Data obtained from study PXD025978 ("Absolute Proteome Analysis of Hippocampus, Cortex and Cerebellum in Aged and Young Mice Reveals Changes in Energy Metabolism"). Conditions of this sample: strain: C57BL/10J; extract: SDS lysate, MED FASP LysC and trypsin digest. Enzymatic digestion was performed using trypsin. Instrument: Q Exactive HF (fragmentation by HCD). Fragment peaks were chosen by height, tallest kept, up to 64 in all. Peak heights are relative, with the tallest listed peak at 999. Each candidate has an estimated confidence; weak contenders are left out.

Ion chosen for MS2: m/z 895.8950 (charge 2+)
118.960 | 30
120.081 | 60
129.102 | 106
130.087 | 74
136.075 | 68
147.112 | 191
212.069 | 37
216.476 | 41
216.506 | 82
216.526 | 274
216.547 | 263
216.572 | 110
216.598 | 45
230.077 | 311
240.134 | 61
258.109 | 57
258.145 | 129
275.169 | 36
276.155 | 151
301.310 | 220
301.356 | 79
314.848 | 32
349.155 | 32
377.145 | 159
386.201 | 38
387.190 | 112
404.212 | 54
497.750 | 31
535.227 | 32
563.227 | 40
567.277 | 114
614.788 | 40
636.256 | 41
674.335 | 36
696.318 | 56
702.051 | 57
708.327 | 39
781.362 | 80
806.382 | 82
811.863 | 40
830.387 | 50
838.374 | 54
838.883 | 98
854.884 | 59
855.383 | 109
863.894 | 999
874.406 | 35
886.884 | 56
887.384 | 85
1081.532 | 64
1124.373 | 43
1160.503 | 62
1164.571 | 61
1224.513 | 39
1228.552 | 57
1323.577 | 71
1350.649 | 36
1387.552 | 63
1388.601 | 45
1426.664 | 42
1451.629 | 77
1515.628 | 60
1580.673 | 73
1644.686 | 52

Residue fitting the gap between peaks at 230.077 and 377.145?
The separation is 147.068, consistent with phenylalanine (F) at residue mass 147.068.

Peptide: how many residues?
Peptide length = 13 residues.

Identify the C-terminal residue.
K, that is, lysine.

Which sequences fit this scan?
DNFWM[Oxidation]TRQEYQEK
Confidence: very strong, 99%

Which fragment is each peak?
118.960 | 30 [none]
120.081 | 60 [imm F]
129.102 | 106 [y1-18]
130.087 | 74 [y1-17]
136.075 | 68 [imm Y]
147.112 | 191 [y1]
212.069 | 37 [b2-18]
216.476 | 41 [none]
216.506 | 82 [none]
216.526 | 274 [none]
216.547 | 263 [none]
216.572 | 110 [none]
216.598 | 45 [none]
230.077 | 311 [b2]
240.134 | 61 [none]
258.109 | 57 [none]
258.145 | 129 [y2-18]
275.169 | 36 [none]
276.155 | 151 [y2]
301.310 | 220 [none]
301.356 | 79 [none]
314.848 | 32 [none]
349.155 | 32 [a3]
377.145 | 159 [b3]
386.201 | 38 [y3-18]
387.190 | 112 [y3-17]
404.212 | 54 [y3]
497.750 | 31 [none]
535.227 | 32 [a4]
563.227 | 40 [b4]
567.277 | 114 [y4]
614.788 | 40 [y9^2]
636.256 | 41 [none]
674.335 | 36 [none]
696.318 | 56 [y5]
702.051 | 57 [none]
708.327 | 39 [none]
781.362 | 80 [y11^2]
806.382 | 82 [y6-18]
811.863 | 40 [none]
830.387 | 50 [none]
838.374 | 54 [y12^2]
838.883 | 98 [y12^2+i]
854.884 | 59 [none]
855.383 | 109 [none]
863.894 | 999 [prec-64^2]
874.406 | 35 [none]
886.884 | 56 [prec-18^2]
887.384 | 85 [prec-17^2]
1081.532 | 64 [y8]
1124.373 | 43 [none]
1160.503 | 62 [b9-64]
1164.571 | 61 [y9-64]
1224.513 | 39 [b9]
1228.552 | 57 [y9]
1323.577 | 71 [b10-64]
1350.649 | 36 [y10-64]
1387.552 | 63 [b10]
1388.601 | 45 [none]
1426.664 | 42 [none]
1451.629 | 77 [b11-64]
1515.628 | 60 [b11]
1580.673 | 73 [b12-64]
1644.686 | 52 [b12]

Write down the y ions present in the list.
y1, y2, y3, y4, y5, y8, y9, y11 and y12.

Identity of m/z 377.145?
m/z 377.145: b3, the first 3 residues (DNF), charge 1+.

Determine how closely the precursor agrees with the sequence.
m/z (calc) = 895.8938; error = +1.4 ppm.